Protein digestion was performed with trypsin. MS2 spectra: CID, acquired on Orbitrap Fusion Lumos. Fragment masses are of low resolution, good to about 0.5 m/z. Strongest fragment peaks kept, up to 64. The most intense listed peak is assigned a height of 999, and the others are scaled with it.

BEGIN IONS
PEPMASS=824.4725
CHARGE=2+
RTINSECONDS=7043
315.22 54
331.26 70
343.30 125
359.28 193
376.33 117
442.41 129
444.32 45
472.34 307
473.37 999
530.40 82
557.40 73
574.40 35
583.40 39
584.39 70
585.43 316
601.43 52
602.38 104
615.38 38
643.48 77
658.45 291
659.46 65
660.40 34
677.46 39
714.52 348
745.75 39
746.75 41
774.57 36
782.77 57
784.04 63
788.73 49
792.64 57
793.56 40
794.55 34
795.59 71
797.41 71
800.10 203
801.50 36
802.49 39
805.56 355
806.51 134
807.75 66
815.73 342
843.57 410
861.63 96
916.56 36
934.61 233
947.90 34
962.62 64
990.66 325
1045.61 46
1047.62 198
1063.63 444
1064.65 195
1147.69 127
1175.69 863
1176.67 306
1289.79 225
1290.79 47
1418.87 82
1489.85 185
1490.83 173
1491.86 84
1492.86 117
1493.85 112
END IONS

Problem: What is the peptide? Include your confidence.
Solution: [TMT6plex]-ELIEEFGQPK[TMT6plex]
Confidence in the match: 0.99

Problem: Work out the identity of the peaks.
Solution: 473.37: y2 | 1175.69: b8 | 1063.63: y7 | 843.57: b5 | 805.56: y5 | 714.52: b4 | 815.73: parent-H2O++ | 990.66: b6 | 585.43: b3 | 472.34: b2 | 1176.67: y8 | 658.45: y4 | 934.61: y6 | 1289.79: y9 | 1047.62: b7 | 1064.65: y7 13C | 359.28: b1 | 806.51: y5 13C | 1147.69: a8 | 376.33: y1 | 557.40: a3 | 584.39: y3-NH3 | 331.26: a1 | 659.46: y4 13C | 962.62: a6 | 601.43: y3 | 1290.79: y9 13C | 1045.61: y7-H2O | 444.32: a2 | 583.40: y3-H2O | 916.56: y6-H2O

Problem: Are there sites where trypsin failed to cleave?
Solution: None present.

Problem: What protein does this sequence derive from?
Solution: Erythroid differentiation-related factor 1 (EDRF1, Q3B7T1), residues 1124 to 1133.